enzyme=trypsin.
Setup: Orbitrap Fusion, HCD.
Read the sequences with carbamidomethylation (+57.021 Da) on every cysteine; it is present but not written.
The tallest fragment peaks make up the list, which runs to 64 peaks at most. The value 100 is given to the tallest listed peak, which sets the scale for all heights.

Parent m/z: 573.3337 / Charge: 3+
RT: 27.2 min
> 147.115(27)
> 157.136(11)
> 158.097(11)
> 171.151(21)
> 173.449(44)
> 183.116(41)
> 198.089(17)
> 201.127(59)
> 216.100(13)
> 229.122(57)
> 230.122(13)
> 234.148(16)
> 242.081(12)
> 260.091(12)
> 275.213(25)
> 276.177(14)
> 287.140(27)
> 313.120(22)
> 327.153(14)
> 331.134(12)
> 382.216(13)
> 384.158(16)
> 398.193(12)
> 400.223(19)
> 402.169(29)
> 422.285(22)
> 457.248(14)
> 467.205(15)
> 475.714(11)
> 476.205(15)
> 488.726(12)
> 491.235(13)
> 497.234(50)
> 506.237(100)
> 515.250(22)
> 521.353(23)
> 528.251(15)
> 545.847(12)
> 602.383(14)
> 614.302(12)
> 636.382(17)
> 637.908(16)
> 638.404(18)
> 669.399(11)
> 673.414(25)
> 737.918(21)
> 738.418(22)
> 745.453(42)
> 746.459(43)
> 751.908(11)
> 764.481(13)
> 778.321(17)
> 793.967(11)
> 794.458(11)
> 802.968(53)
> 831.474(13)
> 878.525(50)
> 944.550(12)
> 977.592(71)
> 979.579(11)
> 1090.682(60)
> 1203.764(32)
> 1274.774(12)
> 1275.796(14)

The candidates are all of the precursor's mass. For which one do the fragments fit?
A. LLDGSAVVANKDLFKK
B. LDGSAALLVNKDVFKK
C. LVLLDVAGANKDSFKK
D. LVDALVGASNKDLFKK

B; LDGSAALLVNKDVFKK.

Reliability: very strong
Peak identities: 147.12 [y1], 198.09 [internal-GSA-H2O], 201.13 [a2], 216.10 [internal-GSA], 229.12 [b2], 242.08 [internal-DGS-H2O], 260.09 [internal-DGS], 275.21 [y2], 276.18 [internal-FK], 287.14 [internal-GSAA], 422.29 [y3], 457.25 [internal-VNKD], 515.25 [b6], 521.35 [y4], 545.85 [y9^2], 602.38 [y10^2], 636.38 [y5], 637.91 [y11^2], 638.40 [y11^2 13C], 745.45 [y14^2], 746.46 [y6-H2O], 764.48 [y6], 793.97 [y15-H2O^2], 794.46 [y15-NH3^2], 802.97 [y15^2], 878.53 [y7], 977.59 [y8], 1090.68 [y9], 1203.76 [y10]